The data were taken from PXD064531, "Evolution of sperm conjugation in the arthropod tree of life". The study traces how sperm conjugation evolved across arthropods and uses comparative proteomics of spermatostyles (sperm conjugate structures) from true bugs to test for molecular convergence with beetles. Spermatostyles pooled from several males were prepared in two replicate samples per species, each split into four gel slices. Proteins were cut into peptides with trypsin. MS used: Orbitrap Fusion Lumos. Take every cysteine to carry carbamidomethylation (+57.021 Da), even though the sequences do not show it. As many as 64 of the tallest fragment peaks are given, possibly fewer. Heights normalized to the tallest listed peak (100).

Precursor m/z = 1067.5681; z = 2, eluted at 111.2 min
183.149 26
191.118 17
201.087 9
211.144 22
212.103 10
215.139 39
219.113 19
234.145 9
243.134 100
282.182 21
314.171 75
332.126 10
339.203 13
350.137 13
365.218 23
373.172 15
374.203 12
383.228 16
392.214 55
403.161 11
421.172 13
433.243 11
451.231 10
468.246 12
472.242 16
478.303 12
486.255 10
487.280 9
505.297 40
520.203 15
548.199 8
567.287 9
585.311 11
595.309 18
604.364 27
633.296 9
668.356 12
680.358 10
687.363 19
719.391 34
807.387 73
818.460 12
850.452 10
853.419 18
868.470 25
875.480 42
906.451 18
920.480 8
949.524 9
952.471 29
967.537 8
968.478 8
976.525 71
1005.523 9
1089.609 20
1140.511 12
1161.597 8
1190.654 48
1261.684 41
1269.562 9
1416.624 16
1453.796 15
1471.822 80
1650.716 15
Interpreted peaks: int. PL-CO (183.149), int. AF-CO (191.118), int. EA (201.087), int. PL (211.144), a2+ (215.139), int. AF (219.113), y2+ (234.145), b2+ (243.134), int. PLA (282.182), b3+ (314.171), int. TGVD (373.172), y4-H2O+ (374.203), int. PLAT (383.228), y4+ (392.214), int. AFSD (421.172), y5-H2O+ (487.280), y5+ (505.297), y6+ (604.364), y7+ (719.391), y8+ (818.460), y9+ (875.480), y10+ (976.525), y11+ (1089.609), y12+ (1190.654), y13+ (1261.684), y15+ (1471.822)
Sequence: IEAFSDPLATITGVDVIGTSK, secure
Observed mass: 2133.122 Da
Probably mixed in: ELKDPNVAAFMVEPIQGEAGVVVPDDGYLK (3+), giving b4+ (486.255), y5+ (595.309), y7+ (807.387), y8+ (906.451), y9+ (1005.523)